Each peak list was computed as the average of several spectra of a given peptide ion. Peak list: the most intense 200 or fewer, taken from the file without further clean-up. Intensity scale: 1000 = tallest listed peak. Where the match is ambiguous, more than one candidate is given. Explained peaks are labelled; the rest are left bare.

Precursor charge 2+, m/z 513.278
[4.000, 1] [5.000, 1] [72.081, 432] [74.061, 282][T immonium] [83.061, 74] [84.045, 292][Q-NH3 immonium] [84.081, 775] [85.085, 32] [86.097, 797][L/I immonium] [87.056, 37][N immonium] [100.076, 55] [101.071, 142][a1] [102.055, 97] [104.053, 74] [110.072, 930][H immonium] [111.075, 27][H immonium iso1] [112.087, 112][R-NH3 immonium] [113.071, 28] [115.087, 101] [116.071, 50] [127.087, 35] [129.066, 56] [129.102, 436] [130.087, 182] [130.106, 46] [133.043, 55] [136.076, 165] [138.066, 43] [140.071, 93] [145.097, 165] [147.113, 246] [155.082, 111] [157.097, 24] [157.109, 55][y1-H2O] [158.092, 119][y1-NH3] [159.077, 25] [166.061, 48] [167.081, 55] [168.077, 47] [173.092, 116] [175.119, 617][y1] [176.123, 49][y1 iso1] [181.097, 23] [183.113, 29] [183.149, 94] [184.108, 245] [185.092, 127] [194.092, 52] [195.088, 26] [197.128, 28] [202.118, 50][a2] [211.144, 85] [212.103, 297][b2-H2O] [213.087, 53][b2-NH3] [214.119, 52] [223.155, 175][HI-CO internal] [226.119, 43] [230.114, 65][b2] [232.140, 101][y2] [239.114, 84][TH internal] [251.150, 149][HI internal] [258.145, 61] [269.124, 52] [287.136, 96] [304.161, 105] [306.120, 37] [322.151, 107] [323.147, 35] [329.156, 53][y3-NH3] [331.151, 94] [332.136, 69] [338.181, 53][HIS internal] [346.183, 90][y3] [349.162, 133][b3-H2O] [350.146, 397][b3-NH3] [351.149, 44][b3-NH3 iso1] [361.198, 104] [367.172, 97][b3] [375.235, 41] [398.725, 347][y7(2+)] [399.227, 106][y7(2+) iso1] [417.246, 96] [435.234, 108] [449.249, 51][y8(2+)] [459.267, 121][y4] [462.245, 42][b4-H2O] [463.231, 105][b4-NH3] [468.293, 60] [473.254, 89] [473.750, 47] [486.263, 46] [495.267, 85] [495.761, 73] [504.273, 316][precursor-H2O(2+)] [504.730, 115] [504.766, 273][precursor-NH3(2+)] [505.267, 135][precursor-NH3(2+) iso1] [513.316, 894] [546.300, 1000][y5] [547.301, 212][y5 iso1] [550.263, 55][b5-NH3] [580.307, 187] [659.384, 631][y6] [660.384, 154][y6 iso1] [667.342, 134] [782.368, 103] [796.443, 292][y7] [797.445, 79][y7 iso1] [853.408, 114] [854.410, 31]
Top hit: QTHISLNGR
P(correct): 99%
Alternatives: n/a
PTMs: none; Monoisotopic mass: 1024.5414 Da; Matched intensity: 55%; Bond coverage: 8 of 8; Taxon: Escherichia coli; Order not fixed by the main ion series: none

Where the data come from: This sample is of Escherichia coli origin. The data were collected using HCD fragmentation.